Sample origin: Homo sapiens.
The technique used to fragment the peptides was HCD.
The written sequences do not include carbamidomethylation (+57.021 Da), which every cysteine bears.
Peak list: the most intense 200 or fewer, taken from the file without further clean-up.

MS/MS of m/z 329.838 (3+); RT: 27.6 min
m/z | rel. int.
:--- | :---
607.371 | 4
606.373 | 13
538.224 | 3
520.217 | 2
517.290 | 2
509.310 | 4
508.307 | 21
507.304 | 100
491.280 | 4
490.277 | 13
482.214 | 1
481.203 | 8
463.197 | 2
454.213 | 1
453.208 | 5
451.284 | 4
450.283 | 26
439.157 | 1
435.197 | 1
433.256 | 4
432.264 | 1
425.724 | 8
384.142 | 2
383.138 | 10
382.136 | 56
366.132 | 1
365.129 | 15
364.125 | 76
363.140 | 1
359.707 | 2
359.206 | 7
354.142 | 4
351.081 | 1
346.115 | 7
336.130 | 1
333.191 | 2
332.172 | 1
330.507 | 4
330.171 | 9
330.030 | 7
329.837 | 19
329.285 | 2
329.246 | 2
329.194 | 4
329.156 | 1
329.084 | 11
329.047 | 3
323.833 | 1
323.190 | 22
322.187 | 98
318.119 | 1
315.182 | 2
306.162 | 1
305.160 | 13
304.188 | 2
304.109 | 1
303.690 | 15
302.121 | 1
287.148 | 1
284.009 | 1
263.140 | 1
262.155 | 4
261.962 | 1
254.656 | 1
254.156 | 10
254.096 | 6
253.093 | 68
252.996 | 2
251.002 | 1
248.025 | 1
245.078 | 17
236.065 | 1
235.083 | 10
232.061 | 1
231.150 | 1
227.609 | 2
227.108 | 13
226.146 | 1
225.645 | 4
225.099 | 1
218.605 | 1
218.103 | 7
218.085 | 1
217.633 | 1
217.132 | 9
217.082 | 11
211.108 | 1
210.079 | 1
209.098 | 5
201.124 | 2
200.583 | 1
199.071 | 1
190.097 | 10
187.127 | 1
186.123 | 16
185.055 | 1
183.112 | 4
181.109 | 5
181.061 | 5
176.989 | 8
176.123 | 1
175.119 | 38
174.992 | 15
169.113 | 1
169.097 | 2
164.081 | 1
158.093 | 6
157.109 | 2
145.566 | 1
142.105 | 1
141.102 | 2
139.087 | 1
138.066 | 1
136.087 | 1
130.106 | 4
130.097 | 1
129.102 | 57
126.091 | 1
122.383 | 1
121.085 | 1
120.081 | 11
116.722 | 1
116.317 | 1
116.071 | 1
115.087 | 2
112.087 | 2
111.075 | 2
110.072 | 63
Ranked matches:
1. HN(+0.98)EVGKFR	0.99
Formula: C43H66N14O13 | Bonds covered: 7 of 7 | Neutral mass: 986.492 Da | Residues the ladder does not order: none
Ion assignments: [(175.119, "y1 +R"), (322.187, "y2 +F"), (450.283, "y3 +K"), (225.645, "y3++"), (507.304, "y4 +G"), (254.156, "y4++"), (606.373, "y5 +V"), (303.690, "y5++"), (425.724, "y7++ +N(+0.98)E"), (253.093, "b2 +HN(+0.98)"), (382.136, "b3 +E"), (481.203, "b4 +V"), (538.224, "b5 +G"), (157.109, "y1-H2O"), (158.093, "y1-NH3"), (305.160, "y2-NH3"), (433.256, "y3-NH3"), (217.132, "y3-NH3++"), (490.277, "y4-NH3"), (359.206, "y6-H2O++"), (235.083, "b2-H2O"), (236.065, "b2-NH3"), (364.125, "b3-H2O"), (463.197, "b4-H2O"), (520.217, "b5-H2O"), (225.099, "a2"), (354.142, "a3"), (453.208, "a4"), (323.833, "p-H2O+++"), (329.837, "p+++"), (186.123, "internal GK"), (217.082, "internal N(+0.98)E-CO"), (245.078, "internal N(+0.98)E"), (333.191, "internal GKF"), (110.072, "imm. H"), (112.087, "imm. R-NH3"), (120.081, "imm. F"), (111.075, "imm. H M+1"), (121.085, "imm. F M+1"), (176.123, "y1 M+1"), (187.127, "internal GK M+1"), (217.633, "y3-NH3++ M+1"), (218.085, "internal N(+0.98)E-CO M+1"), (226.146, "y3++ M+1"), (254.096, "b2 M+1"), (254.656, "y4++ M+1"), (306.162, "y2-NH3 M+1"), (323.190, "y2 M+1"), (330.171, "p+++ M+1"), (330.507, "p+++ M+2"), (359.707, "y6-H2O++ M+1"), (365.129, "b3-H2O M+1"), (366.132, "b3-H2O M+2"), (383.138, "b3 M+1"), (384.142, "b3 M+2"), (451.284, "y3 M+1"), (454.213, "a4 M+1"), (491.280, "y4-NH3 M+1"), (508.307, "y4 M+1"), (509.310, "y4 M+2"), (607.371, "y5 M+1")]